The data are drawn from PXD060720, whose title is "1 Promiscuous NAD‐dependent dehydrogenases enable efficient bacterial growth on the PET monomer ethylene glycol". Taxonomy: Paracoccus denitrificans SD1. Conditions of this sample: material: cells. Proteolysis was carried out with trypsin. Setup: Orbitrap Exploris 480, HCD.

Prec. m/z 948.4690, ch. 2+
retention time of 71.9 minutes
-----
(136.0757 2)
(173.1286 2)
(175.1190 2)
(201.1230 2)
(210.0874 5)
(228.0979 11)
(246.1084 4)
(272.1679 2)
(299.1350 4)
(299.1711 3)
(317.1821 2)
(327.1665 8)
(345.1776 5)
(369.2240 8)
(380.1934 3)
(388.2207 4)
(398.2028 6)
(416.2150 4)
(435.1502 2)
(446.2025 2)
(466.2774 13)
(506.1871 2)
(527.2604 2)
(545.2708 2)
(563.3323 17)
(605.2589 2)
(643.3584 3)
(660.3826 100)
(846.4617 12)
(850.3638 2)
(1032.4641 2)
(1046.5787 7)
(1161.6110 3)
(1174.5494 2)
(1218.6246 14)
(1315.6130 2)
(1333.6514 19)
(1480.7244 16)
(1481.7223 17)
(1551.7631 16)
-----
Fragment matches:
| m/z | ion |
|---|---|
| 175.1190 | y1 |
| 272.1679 | y2 |
| 369.2240 | y3 |
| 466.2774 | y4 |
| 563.3323 | y5 |
| 660.3826 | y6 |
| 846.4617 | y7 |
| 1046.5787 | y9 |
| 1161.6110 | y10 |
| 1218.6246 | y11 |
| 1333.6514 | y12 |
| 1480.7244 | y13 |
| 1551.7631 | y14 |
| 246.1084 | b3 |
| 345.1776 | b4 |
| 416.2150 | b5 |
| 850.3638 | b9 |
| 643.3584 | y6-NH3 |
| 228.0979 | b3-H2O |
| 327.1665 | b4-H2O |
| 398.2028 | b5-H2O |
| 545.2708 | b6-H2O |
| 1032.4641 | b11-H2O |
| 317.1821 | a4 |
| 388.2207 | a5 |
| 173.1286 | int TV-CO |
| 201.1230 | int TV |
| 435.1502 | int FDGD |
| 1481.7223 | y13+i |
Putative peptide: GSTVAFDGDVTWPPPPPR [very strong, 99%]
Theoretical neutral mass: 1894.9214 Da
Precursor mass error: +1.1 ppm
Matched intensity: 92%
Source protein: NAD(P) transhydrogenase subunit alpha (Pden_4048, A1B9C0)
Organism: Paracoccus denitrificans
Precursor neutral mass: 1894.923 Da
Stretches of unproven order: G1-T3, V10-T11